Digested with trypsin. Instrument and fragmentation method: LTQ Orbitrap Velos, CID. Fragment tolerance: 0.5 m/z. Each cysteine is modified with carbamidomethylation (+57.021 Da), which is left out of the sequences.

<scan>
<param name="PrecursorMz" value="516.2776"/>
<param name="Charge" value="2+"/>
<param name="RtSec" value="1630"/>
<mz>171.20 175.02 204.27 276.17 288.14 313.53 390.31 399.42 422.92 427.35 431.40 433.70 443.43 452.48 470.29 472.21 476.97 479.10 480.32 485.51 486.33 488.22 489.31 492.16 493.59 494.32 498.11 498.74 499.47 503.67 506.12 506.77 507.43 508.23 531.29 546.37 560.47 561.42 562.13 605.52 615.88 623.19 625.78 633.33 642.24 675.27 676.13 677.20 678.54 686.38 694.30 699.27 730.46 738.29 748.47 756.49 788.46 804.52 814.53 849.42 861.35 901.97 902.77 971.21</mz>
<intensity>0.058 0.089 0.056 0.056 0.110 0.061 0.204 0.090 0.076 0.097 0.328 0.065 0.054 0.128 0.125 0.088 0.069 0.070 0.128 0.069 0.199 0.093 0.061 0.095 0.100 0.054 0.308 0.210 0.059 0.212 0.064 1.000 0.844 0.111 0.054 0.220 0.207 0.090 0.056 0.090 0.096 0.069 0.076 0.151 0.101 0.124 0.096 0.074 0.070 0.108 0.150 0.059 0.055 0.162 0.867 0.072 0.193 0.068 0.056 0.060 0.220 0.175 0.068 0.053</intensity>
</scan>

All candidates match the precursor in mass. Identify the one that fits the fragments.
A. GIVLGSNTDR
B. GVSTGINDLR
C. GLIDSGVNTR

The answer is C. How many b and y ions does each candidate match? 5 for A, 4 for B and 15 for C.

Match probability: 99%
Fragment annotation:
  748.47 y7
  507.43 precursor-18(2+)
  431.40 y8(2+)
  546.37 y5
  390.31 y3
  486.33 b5
  633.33 y6
  399.42 b4
  756.49 b8
  489.31 y4
  171.20 b2
  276.17 y2
  730.46 y7-18